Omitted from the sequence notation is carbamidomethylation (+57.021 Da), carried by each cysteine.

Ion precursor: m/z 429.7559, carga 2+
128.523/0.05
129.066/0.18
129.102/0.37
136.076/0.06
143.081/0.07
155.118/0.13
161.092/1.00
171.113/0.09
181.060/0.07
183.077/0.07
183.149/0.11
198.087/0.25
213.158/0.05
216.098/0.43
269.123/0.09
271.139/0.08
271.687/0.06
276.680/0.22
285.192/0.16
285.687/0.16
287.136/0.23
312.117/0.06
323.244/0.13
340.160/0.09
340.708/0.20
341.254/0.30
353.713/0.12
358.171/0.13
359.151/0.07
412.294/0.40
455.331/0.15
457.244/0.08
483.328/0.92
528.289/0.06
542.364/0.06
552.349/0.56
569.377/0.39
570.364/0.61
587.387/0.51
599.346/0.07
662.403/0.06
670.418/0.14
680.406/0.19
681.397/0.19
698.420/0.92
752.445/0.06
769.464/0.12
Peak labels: [(161.092, "y2 +AA"), (341.254, "b3 +KLV"), (412.294, "b4 +A"), (483.328, "b5 +A"), (570.364, "b6 +S"), (285.687, "b6 2+"), (698.420, "b7 +Q"), (769.464, "b8 +A"), (143.081, "y2-H2O"), (271.139, "y3-H2O"), (358.171, "y4-H2O"), (359.151, "y4-NH3"), (323.244, "b3-H2O"), (552.349, "b6-H2O"), (276.680, "b6-H2O 2+"), (680.406, "b7-H2O"), (681.397, "b7-NH3"), (340.708, "b7-H2O 2+"), (542.364, "a6"), (171.113, "internal VA"), (198.087, "internal SQ-H2O"), (216.098, "internal SQ"), (269.123, "internal ASQ-H2O"), (287.136, "internal ASQ")]
Hits:
  KLVAASQAA [0.99]
Formula: C37H67N11O12
Error: +0.2 ppm
Explained intensity: 71%
Protein match: Albumin (ALB, P02768)
Protein positions: 598-606

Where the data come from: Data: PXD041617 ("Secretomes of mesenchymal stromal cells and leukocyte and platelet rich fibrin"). Species: Homo sapiens. Conditions of this sample: material: L-PRF conditioned medium; extract: conditioned medium, 3 kDa ultrafiltration. The digesting enzyme was trypsin. Recorded with HCD fragmentation (instrument: LTQ Orbitrap Elite).